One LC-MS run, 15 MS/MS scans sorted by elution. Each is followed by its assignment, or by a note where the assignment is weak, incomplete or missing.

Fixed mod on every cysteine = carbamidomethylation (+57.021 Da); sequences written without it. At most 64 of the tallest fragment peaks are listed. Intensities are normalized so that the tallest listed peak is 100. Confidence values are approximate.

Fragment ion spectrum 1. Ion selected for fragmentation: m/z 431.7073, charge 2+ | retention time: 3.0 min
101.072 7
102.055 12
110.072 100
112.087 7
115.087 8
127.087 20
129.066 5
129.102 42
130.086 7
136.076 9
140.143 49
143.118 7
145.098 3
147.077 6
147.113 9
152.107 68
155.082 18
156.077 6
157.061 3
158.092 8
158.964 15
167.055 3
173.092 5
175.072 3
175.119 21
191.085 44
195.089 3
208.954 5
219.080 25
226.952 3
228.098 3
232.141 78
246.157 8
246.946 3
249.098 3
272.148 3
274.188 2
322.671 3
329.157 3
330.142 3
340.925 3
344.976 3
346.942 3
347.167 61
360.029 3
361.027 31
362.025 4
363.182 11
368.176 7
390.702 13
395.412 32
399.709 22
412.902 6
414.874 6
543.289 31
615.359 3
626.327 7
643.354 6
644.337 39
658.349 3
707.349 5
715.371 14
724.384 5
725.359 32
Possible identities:
1) M(+15.99)APVSGER (30%)
Peak identities: [(175.119, "y1"), (644.337, "y6"), (322.671, "y6^2"), (715.371, "y7"), (219.080, "b2"), (158.092, "y1-NH3"), (626.327, "y6-H2O"), (155.082, "b2-CH4SO"), (191.085, "a2"), (399.709, "precursor-CH4SO^2"), (102.055, "imm. E"), (112.087, "imm. R-NH3")]

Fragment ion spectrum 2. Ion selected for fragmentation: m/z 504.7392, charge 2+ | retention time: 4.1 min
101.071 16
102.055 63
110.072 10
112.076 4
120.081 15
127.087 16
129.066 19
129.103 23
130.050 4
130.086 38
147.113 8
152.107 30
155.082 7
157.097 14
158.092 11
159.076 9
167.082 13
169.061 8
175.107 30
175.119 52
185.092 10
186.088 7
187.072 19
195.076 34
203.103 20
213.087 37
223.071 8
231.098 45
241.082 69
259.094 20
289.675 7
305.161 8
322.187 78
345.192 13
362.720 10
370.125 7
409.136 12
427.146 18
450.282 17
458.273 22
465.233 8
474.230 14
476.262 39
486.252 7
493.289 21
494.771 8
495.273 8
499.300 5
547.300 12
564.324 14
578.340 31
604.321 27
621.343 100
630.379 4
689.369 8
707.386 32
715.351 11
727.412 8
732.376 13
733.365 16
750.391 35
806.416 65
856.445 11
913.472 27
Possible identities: none found

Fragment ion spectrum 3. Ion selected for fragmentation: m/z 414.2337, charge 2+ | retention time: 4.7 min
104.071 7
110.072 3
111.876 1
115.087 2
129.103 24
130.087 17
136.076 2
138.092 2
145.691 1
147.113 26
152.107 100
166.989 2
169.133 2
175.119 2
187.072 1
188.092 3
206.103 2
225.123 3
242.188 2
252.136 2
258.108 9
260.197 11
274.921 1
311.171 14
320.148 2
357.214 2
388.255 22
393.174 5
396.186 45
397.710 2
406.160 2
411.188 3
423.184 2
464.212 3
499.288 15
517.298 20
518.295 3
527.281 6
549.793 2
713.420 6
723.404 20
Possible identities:
1) NK(+68.03)EGALK (95%)
Calculated mass: 826.4549 Da | Error: -2.4 ppm | Source protein: Spermidine/putrescine-binding periplasmic protein (potD, P0AFK9)
Peak identities: [(147.113, "y1"), (260.197, "y2"), (388.255, "y4"), (517.298, "y5"), (713.420, "y6"), (357.214, "y6^2"), (311.171, "b2"), (129.103, "y1-H2O"), (130.087, "y1-NH3"), (242.188, "y2-H2O"), (499.288, "y5-H2O"), (423.184, "b3-NH3"), (258.108, "int(EGA)")]

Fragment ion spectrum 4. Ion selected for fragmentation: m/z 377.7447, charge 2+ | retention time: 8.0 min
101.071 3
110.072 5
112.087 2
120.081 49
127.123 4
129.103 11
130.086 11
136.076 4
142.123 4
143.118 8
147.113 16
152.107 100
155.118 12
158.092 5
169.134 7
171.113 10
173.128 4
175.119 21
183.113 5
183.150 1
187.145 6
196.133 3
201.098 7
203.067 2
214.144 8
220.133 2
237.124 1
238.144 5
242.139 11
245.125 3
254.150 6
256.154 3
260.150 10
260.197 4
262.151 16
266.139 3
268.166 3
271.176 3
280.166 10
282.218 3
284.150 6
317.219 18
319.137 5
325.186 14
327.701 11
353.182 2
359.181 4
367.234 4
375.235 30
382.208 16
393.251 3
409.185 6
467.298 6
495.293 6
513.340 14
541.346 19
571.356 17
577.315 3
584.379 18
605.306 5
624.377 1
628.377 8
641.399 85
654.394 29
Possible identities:
1) LGAK(+68.03)GIK (95%)
Calculated mass: 753.4749 Da | Error: -0.0 ppm | Source protein: Small ribosomal subunit protein uS3 (rpsC, P0A7V5)
Peak identities: [(147.113, "y1"), (260.197, "y2"), (317.219, "y3"), (513.340, "y4"), (584.379, "y5"), (641.399, "y6"), (171.113, "b2"), (495.293, "b5"), (129.103, "y1-H2O"), (130.086, "y1-NH3"), (624.377, "y6-NH3"), (143.118, "a2"), (467.298, "a5"), (325.186, "int(GAK(+68.03))"), (367.234, "int(K(+68.03)GI)"), (382.208, "int(GAK(+68.03)G)")]

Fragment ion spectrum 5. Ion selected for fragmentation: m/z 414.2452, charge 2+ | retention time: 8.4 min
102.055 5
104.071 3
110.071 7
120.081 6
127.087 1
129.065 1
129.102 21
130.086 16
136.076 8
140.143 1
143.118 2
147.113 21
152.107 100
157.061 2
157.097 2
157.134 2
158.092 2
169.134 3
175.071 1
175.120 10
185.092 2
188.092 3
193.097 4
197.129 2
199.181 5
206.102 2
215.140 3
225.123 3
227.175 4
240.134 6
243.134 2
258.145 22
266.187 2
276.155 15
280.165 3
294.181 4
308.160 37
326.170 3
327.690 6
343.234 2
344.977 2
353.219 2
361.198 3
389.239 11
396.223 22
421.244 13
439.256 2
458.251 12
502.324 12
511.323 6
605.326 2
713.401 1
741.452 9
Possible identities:
1) (-17.03)-QLTLLEK (30%)
2) (-17.03)-QLLTLEK (25%)
The peaks leave doubt about the order of one residue pair.
Peak identities for the first candidate: [(147.113, "y1"), (276.155, "y2"), (389.239, "y3"), (502.324, "y4"), (225.123, "b2"), (326.170, "b3"), (439.256, "b4"), (129.102, "y1-H2O"), (130.086, "y1-NH3"), (258.145, "y2-H2O"), (308.160, "b3-H2O"), (421.244, "b4-H2O"), (197.129, "a2"), (102.055, "imm. E")]

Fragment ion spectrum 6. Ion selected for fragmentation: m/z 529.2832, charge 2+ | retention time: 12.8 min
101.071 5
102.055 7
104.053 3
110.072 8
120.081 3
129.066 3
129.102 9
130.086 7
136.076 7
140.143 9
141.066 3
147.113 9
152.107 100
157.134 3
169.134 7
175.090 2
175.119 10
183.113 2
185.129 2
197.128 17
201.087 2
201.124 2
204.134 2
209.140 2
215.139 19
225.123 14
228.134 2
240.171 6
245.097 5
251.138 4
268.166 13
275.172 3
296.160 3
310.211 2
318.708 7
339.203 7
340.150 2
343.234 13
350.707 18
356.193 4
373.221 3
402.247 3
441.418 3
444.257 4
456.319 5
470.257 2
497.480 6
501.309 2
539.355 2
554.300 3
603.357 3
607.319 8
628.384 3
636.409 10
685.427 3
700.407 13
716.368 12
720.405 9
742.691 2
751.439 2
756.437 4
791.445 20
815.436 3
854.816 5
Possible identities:
1) ELDPM(+15.99)IK(+68.03)K (95%)
Calculated mass: 1056.5525 Da | Error: -0.6 ppm | Source protein: Formate acetyltransferase 1 (pflB, P09373)
Peak identities: [(147.113, "y1"), (343.234, "y2"), (456.319, "y3"), (603.357, "y4"), (700.407, "y5"), (350.707, "y5^2"), (815.436, "y6"), (129.102, "y1-H2O"), (130.086, "y1-NH3"), (539.355, "y4-CH4SO"), (636.409, "y5-CH4SO"), (318.708, "y5-CH4SO^2"), (751.439, "y6-CH4SO"), (225.123, "b2-H2O"), (340.150, "b3-H2O"), (102.055, "a1"), (215.139, "a2"), (554.300, "int(PM(+15.99)IK(+68.03))"), (104.053, "imm. M")]

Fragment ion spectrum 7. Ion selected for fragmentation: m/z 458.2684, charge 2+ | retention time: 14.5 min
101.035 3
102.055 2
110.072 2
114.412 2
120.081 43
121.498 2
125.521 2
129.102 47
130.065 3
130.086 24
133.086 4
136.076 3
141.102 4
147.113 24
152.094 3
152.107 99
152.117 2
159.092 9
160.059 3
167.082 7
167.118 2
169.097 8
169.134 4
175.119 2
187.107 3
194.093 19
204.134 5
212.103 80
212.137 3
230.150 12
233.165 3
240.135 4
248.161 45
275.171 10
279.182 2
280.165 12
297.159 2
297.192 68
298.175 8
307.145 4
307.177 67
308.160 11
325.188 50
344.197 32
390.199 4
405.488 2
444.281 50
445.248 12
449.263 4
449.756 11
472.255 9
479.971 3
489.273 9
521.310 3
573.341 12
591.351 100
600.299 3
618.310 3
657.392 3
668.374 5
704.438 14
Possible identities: not identified

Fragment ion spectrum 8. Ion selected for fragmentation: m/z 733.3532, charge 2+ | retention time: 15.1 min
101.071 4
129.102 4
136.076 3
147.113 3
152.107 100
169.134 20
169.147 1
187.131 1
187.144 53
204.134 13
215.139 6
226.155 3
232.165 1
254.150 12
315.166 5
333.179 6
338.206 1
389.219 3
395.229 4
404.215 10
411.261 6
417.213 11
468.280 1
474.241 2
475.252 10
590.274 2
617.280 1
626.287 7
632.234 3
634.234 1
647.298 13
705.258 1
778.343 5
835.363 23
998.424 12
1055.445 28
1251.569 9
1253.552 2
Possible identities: not identified

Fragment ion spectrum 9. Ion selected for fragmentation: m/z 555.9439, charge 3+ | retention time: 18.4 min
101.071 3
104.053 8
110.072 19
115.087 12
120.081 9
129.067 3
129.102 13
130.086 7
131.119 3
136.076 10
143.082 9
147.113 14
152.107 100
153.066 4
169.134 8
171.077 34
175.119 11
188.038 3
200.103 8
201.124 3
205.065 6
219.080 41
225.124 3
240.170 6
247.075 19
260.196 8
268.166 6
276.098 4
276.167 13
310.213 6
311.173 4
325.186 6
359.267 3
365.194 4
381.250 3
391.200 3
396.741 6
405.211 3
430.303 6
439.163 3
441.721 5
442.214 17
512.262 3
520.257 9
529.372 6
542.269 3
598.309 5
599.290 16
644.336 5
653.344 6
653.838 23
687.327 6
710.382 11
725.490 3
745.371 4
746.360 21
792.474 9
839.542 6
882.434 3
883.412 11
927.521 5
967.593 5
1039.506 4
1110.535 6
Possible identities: no reliable match

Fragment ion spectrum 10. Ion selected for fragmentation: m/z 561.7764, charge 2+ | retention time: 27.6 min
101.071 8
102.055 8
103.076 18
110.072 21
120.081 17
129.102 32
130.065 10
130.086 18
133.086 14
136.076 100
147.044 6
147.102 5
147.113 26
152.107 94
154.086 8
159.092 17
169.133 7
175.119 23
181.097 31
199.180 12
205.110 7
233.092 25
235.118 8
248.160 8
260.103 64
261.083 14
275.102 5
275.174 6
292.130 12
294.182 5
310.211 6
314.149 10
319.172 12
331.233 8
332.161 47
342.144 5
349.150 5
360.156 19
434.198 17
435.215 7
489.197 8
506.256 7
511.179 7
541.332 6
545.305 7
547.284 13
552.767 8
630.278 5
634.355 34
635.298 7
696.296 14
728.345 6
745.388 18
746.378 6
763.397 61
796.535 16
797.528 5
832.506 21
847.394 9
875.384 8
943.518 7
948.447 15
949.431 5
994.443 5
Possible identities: not identified

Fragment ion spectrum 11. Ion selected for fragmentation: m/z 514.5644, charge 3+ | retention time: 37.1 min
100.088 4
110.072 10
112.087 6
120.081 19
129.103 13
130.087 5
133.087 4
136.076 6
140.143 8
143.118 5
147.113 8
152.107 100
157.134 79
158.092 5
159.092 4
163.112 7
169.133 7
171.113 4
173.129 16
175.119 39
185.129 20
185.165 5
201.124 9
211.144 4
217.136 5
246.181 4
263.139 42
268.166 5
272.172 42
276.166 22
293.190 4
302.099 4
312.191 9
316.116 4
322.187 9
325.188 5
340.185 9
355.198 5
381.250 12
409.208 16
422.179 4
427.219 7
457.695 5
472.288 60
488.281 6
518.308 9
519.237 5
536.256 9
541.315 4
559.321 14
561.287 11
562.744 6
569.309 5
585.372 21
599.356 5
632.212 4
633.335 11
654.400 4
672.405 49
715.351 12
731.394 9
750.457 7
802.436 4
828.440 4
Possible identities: unknown

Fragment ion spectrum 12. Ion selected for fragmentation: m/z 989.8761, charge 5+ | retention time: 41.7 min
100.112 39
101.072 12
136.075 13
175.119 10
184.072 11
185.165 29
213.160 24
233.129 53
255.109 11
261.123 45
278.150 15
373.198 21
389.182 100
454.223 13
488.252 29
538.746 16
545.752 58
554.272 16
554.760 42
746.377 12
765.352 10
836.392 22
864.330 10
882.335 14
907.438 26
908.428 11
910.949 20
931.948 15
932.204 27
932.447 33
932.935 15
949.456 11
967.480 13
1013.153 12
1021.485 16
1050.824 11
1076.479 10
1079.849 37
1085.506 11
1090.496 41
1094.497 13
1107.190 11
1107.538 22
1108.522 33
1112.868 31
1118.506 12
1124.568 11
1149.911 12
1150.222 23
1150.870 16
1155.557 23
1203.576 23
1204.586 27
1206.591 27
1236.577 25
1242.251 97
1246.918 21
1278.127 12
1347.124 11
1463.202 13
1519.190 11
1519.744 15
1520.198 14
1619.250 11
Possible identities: not identified

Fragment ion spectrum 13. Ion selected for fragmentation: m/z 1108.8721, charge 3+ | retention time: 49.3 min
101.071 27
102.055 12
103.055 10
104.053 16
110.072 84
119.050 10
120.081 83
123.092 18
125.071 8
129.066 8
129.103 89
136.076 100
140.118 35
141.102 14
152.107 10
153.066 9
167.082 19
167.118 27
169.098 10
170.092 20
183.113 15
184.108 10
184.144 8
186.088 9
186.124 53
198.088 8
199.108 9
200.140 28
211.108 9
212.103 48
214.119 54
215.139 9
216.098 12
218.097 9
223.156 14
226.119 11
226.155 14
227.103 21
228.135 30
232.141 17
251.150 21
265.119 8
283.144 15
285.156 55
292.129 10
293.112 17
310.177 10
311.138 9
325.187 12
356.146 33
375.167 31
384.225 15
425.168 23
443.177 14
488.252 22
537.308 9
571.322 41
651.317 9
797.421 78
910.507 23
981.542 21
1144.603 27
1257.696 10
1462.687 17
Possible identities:
1) NVAVFDTAFHQTMPEESYLYALPYNLYK (90%)
Calculated mass: 3323.5849 Da | Error: +2.9 ppm | Source protein: Acetate kinase (ackA, P0A6A5)
Peak identities: [(310.177, "y2"), (537.308, "y4"), (797.421, "y6"), (910.507, "y7"), (981.542, "y8"), (1144.603, "y9"), (1257.696, "y10"), (214.119, "b2"), (285.156, "b3"), (384.225, "b4"), (1462.687, "b13"), (129.103, "y1-H2O"), (186.124, "a2"), (199.108, "int(PE-CO)"), (200.140, "int(NL-CO)"), (227.103, "int(PE)"), (228.135, "int(NL)"), (356.146, "int(PEE)"), (375.167, "int(PYN)"), (443.177, "int(PEES)"), (488.252, "int(LPYN)"), (651.317, "int(PYNLY)"), (101.071, "imm. Q"), (102.055, "imm. E"), (104.053, "imm. M"), (110.072, "imm. H"), (120.081, "imm. F"), (136.076, "imm. Y")]

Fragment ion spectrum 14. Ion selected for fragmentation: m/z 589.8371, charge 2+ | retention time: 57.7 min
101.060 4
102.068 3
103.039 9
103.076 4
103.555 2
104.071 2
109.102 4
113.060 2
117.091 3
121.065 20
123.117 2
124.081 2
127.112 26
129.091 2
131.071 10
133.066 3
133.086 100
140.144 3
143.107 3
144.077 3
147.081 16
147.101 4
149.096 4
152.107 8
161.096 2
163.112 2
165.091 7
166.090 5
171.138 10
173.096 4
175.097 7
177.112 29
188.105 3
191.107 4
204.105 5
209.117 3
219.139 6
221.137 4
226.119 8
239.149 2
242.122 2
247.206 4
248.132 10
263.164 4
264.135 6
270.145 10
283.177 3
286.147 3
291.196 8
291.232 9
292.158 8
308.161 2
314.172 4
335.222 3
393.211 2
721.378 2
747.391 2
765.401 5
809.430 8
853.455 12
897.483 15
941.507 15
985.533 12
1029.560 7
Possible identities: no confident match

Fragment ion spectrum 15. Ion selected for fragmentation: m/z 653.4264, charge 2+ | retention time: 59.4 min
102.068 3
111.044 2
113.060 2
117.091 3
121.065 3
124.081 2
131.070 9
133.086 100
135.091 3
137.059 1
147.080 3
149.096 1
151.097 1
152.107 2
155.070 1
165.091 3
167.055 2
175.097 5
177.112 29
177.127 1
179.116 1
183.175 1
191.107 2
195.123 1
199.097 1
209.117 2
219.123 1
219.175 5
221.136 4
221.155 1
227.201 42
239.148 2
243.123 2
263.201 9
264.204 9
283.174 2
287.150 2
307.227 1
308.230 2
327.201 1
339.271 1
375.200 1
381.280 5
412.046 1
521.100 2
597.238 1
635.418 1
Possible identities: unknown

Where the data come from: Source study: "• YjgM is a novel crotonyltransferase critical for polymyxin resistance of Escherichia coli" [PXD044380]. The biological material was derived from Escherichia coli. Conditions of this sample: material: whole-cell protein; genotype: wild type; extract: crotonyl-lysine peptide enrichment. Protease for the digest: trypsin. Acquisition details: instrument Q Exactive, fragmentation HCD.